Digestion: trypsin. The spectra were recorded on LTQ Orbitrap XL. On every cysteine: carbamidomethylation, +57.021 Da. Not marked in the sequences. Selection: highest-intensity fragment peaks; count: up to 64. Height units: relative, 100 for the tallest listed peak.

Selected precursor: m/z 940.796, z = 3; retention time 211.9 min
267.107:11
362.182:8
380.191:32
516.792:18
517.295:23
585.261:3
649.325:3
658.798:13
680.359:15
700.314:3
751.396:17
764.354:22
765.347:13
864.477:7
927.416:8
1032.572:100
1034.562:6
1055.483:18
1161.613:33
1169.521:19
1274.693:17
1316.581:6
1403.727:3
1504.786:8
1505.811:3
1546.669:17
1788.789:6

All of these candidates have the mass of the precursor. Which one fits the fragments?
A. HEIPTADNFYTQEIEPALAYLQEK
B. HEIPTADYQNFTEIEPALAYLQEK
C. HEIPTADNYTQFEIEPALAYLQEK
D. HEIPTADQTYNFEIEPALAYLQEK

HEIPTADYQNFTEIEPALAYLQEK, listed as B.

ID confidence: near certain
Peak labels:
- b2, 267.107
- b3-H2O, 362.182
- b3, 380.191
- y9 2+, 516.792
- y4, 517.295
- b10 2+, 585.261
- b6, 649.325
- b11 2+, 658.798
- y5, 680.359
- b12-H2O 2+, 700.314
- y6, 751.396
- b7, 764.354
- y7, 864.477
- b8, 927.416
- y9, 1032.572
- b9, 1055.483
- y10, 1161.613
- b10, 1169.521
- y11, 1274.693
- b11, 1316.581
- y12, 1403.727
- y13, 1504.786
- b13, 1546.669
- b15, 1788.789